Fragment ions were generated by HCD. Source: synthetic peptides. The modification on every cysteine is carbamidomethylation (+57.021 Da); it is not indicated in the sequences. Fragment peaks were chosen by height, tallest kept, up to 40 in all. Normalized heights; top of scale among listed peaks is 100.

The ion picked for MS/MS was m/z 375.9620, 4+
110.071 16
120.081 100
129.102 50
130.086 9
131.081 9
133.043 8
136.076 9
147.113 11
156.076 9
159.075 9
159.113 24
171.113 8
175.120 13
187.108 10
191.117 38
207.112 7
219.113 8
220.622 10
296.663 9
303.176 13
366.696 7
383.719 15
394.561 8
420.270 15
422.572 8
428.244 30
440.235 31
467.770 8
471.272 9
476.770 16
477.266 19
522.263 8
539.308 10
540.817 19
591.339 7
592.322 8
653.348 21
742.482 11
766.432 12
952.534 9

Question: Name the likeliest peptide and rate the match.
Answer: AFTTKSVLNVHQR 99%

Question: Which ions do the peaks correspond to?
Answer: 110.07 is immonium H; 120.08 is immonium F; 159.11 is internal SV-CO; 175.12 is y_1+; 187.11 is internal SV; 191.12 is a_2+; 219.11 is b_2+; 220.62 is y_3++; 303.18 is y_2+; 383.72 is y_6++; 394.56 is y_10+++; 428.24 is y_11+++; 440.24 is y_3+; 467.77 is y_8-H2O++; 476.77 is y_8++; 477.27 is y_12+++; 539.31 is y_4+; 540.82 is y_9++; 591.34 is y_10++; 653.35 is y_5+; 766.43 is y_6+; 952.53 is y_8+

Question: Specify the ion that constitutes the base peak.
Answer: At m/z 120.081: immonium F, corresponding to the immonium ion of phenylalanine.

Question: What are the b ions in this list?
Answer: b2.

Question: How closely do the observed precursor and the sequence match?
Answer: The m/z should be 375.9625 in theory, so the error is -1.3 ppm.